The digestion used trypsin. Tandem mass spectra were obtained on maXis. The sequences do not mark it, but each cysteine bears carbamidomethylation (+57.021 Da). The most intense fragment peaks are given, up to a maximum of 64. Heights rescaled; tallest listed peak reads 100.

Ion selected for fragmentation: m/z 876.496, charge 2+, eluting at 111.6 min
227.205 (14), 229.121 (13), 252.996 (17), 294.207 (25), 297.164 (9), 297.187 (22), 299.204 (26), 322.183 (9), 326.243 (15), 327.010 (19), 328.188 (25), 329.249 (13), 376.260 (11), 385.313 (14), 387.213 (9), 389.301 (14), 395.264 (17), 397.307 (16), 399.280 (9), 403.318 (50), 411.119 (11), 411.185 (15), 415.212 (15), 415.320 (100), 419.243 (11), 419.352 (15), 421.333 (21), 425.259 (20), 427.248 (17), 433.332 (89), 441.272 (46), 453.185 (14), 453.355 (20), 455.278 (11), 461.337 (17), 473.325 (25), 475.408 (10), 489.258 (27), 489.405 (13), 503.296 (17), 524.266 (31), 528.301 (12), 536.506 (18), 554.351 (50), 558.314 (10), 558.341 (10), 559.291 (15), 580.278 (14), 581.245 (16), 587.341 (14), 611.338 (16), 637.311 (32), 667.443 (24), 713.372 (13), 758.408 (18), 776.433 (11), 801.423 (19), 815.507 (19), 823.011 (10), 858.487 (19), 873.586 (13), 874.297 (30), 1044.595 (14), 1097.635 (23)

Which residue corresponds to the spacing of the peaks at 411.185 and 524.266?
The difference is 113.081, which corresponds to leucine or isoleucine (L/I), residue mass 113.084.

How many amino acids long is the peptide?
Its length is 16 residues.

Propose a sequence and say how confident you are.
DLVLLLFETALLTSGF
Confidence in the match: 0.99
Alternatives: none

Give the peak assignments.
229.121	b2
328.188	b3
411.185	y4
441.272	b4
524.266	y5
554.351	b5
667.443	b6
1044.595	b9
1097.635	b10-H2O